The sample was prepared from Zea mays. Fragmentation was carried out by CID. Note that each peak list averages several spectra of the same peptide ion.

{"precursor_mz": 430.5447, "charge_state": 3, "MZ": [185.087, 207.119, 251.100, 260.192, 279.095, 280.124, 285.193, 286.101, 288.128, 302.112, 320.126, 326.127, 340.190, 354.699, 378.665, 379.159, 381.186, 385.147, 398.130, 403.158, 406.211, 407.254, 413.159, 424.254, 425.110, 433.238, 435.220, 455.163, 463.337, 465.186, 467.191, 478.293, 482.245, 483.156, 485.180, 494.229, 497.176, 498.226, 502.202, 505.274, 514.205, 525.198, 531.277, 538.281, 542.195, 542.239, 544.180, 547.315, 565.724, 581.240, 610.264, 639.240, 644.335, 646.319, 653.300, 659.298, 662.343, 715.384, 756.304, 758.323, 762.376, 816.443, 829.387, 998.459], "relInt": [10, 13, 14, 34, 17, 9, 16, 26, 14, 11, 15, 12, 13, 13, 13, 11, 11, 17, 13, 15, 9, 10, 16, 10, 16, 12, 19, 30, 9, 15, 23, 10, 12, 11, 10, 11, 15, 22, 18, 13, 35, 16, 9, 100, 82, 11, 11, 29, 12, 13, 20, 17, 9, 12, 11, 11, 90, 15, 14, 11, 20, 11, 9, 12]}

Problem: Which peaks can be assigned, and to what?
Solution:
ion	m/z
y2	260.19
b6^2+	320.13
b3	326.13
b4	455.16
internal MHES	485.18
a5	514.21
y4	538.28
b5	542.20
b6	639.24

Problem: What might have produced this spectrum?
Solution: GMHESPLDYIK (prob. 99%)

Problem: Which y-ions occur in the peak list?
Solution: y2 and y4.

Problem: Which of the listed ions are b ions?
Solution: b3, b4, b5 and b6.

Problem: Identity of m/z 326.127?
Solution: Identity of m/z 326.127: b3 - the first 3 residues (GMH), charge 1+.